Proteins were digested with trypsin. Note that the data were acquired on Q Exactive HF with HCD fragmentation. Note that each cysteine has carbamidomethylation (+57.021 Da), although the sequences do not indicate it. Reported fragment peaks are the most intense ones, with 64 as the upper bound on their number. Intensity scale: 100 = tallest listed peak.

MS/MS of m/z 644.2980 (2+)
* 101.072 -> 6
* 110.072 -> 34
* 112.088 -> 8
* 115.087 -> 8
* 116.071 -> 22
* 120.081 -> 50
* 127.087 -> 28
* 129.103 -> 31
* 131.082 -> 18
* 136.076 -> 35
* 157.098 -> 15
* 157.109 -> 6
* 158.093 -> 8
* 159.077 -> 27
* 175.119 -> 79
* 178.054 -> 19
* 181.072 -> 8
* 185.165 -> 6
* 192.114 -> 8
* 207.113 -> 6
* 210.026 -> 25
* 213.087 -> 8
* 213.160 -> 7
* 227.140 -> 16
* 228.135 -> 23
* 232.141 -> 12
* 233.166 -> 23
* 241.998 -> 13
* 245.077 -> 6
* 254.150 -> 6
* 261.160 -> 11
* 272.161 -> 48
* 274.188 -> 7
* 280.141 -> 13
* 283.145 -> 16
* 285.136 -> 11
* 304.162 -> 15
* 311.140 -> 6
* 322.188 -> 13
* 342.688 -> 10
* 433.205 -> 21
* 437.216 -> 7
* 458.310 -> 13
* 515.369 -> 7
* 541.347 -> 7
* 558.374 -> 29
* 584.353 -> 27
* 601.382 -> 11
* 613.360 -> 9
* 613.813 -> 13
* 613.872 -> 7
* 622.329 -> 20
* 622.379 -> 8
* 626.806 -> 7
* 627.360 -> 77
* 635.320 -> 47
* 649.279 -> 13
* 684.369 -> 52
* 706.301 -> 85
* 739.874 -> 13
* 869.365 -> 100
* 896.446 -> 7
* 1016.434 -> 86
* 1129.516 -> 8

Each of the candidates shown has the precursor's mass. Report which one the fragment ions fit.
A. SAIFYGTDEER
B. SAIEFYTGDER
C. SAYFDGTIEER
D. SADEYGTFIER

A
Match counts for b and y ions: 10 for A, 6 for B, 5 for C and 4 for D.

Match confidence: 99%
Assigned peaks: {"112.088": "imm R-NH3", "120.081": "imm F", "131.082": "a2", "136.076": "imm Y", "157.109": "y1-H2O", "158.093": "y1-NH3", "159.077": "b2", "175.119": "y1", "233.166": "int IF-CO", "245.077": "int DE", "254.150": "b3-H2O", "261.160": "int IF", "272.161": "b3", "283.145": "int FY-CO", "304.162": "y2", "311.140": "int FY", "433.205": "y3", "649.279": "y5", "706.301": "y6", "869.365": "y7", "1016.434": "y8", "1129.516": "y9"}